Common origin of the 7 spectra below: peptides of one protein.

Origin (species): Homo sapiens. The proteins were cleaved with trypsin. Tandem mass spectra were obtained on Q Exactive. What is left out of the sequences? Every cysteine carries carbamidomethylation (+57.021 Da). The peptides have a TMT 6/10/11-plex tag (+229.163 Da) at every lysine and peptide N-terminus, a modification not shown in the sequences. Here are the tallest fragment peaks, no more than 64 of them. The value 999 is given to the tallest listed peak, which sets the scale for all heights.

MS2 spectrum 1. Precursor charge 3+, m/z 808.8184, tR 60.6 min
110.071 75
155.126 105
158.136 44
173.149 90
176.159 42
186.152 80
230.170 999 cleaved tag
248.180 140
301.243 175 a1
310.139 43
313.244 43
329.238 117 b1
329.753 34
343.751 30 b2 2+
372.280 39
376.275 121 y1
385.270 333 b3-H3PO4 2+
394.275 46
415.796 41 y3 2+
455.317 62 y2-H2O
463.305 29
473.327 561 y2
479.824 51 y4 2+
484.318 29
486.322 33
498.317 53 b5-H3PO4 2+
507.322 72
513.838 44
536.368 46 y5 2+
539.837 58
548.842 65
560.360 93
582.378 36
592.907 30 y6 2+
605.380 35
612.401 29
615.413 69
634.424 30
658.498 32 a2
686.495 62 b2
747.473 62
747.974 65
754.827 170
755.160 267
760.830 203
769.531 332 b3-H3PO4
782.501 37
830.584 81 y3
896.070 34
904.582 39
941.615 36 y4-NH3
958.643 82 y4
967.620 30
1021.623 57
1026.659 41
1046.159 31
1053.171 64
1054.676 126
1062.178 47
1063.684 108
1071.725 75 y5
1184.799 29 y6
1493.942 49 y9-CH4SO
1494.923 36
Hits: {"VKT(+79.97)PEM(+15.99)IIQKPK": "99%"}

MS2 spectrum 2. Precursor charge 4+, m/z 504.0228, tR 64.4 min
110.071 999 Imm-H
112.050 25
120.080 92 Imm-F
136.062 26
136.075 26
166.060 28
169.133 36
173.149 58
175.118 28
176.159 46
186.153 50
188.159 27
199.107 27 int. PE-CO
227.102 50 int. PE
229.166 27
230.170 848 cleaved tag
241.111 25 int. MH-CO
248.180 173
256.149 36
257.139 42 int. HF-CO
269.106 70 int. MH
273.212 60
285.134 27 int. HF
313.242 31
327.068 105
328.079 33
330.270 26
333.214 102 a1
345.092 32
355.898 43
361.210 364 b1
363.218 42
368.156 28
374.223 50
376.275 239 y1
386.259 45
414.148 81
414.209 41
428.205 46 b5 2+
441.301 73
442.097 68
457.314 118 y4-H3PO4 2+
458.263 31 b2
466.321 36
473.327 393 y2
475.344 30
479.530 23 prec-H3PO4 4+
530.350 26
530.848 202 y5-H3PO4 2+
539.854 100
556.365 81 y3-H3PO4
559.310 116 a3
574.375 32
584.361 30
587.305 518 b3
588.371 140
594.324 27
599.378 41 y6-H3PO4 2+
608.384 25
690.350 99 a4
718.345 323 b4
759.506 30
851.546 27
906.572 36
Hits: {"MPEMHFKT(+79.97)PK": "99%"}

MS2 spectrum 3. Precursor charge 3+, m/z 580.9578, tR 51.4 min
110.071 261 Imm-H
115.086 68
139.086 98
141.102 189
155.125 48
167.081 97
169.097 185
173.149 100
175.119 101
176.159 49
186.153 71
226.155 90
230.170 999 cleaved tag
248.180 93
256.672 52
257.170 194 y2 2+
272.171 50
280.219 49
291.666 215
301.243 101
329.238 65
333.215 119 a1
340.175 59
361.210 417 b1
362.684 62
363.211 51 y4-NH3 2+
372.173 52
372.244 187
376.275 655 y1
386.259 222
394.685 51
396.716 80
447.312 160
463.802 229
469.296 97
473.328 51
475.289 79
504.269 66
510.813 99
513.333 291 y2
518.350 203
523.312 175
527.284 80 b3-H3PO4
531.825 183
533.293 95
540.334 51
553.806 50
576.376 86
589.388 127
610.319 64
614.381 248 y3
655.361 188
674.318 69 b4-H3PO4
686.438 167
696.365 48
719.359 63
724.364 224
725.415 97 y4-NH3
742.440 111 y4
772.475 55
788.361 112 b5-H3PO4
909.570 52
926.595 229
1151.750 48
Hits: {"MPS(+79.97)M(+15.99)NIQTHK": "99%"}

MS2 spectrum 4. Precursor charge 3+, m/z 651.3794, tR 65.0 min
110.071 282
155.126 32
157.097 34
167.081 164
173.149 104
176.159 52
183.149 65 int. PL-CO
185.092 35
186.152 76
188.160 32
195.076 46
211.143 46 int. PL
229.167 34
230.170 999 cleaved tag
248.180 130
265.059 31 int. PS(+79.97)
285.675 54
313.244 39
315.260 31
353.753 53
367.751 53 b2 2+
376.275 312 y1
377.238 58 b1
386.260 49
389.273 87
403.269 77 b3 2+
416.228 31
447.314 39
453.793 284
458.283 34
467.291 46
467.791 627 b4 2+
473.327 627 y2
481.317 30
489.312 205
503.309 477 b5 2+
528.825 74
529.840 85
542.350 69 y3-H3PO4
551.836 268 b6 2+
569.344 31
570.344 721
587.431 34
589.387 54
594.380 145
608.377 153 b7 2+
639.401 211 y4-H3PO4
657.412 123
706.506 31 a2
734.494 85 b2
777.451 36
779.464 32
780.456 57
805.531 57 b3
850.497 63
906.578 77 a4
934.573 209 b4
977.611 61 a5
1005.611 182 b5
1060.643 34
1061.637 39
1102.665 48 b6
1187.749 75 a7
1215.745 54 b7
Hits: {"FKAEAPLPS(+79.97)PK": "99%"}

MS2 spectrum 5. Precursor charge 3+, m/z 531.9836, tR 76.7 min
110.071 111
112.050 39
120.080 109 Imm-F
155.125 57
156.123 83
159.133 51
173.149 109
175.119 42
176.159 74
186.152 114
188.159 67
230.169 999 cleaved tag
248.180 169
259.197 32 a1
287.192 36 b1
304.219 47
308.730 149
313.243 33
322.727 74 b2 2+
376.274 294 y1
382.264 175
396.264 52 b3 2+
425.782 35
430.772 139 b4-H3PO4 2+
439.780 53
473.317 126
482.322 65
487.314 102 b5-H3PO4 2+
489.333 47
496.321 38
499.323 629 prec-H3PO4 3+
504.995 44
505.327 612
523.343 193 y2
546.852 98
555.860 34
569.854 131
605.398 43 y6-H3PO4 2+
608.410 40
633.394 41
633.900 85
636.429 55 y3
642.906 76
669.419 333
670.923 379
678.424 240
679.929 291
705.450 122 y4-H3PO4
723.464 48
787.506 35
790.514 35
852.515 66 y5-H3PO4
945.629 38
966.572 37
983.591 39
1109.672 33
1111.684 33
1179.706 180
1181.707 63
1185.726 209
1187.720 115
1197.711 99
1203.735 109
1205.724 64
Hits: {"GKFS(+79.97)LFK": "99%"}

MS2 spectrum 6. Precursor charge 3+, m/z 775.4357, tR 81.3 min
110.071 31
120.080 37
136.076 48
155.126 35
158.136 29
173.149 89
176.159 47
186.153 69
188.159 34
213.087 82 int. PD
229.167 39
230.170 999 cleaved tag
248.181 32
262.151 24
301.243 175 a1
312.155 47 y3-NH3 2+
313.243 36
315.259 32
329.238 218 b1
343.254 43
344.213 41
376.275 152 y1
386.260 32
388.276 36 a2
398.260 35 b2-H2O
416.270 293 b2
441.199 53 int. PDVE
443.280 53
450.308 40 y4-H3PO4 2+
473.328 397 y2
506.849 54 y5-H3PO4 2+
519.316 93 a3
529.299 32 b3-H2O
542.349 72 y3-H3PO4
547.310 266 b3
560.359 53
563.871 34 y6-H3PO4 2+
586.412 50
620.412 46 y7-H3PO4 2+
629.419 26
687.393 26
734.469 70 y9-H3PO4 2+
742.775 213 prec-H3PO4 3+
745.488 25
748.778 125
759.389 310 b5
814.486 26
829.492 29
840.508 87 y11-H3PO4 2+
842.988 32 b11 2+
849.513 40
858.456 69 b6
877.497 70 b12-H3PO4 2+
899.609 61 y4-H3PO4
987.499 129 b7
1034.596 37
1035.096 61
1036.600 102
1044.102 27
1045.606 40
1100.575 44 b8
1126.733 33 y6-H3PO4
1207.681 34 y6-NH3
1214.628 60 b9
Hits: {"VSMPDVELNLKS(+79.97)PK": "99%"}

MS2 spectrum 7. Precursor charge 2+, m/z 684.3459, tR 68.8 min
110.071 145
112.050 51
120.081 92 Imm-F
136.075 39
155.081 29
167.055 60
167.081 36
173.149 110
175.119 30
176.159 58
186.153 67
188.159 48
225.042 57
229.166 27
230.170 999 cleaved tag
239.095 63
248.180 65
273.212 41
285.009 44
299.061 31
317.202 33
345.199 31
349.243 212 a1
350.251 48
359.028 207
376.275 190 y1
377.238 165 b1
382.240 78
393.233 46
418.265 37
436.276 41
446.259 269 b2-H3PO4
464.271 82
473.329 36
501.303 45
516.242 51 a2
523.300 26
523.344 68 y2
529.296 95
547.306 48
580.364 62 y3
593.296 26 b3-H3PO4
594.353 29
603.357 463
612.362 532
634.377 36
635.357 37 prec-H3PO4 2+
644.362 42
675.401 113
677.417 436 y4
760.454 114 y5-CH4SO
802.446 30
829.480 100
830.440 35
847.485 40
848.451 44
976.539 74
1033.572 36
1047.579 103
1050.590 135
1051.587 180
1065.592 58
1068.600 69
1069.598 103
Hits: {"FS(+79.97)M(+15.99)PGFK": "99%"}

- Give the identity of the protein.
  Neuroblast differentiation-associated protein AHNAK (AHNAK, Q09666).